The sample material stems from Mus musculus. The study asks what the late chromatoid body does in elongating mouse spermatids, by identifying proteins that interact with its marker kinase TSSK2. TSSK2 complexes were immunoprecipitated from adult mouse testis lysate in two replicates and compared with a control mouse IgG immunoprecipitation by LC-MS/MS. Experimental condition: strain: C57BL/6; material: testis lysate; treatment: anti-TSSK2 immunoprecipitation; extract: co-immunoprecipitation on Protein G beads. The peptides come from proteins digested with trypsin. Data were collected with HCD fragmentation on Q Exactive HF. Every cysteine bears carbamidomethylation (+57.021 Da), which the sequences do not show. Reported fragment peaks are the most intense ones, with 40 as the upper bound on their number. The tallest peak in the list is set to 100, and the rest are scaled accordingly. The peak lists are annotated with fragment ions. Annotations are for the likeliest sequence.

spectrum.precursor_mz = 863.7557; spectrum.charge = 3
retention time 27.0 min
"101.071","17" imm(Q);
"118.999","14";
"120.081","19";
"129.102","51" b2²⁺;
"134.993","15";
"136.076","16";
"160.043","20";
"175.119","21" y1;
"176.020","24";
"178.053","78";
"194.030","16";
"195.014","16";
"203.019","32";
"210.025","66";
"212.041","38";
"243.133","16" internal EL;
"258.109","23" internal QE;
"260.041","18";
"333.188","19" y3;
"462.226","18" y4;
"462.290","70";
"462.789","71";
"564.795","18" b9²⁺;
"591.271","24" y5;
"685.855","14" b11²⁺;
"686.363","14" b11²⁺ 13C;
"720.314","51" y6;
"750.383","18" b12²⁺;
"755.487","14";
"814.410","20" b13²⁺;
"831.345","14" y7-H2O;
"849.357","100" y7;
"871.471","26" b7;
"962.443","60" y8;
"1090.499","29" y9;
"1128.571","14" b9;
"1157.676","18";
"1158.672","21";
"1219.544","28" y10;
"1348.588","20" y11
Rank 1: KKMQQNIQELEEQLEEEESAR
Match probability: 99%
Theoretical neutral mass: 2588.2388 Da | Protein: Myosin-9 (Myh9, Q8VDD5) | Protein positions: 939-959 | Residues the ladder does not order: M3-I7, Q8-E9, S19-A20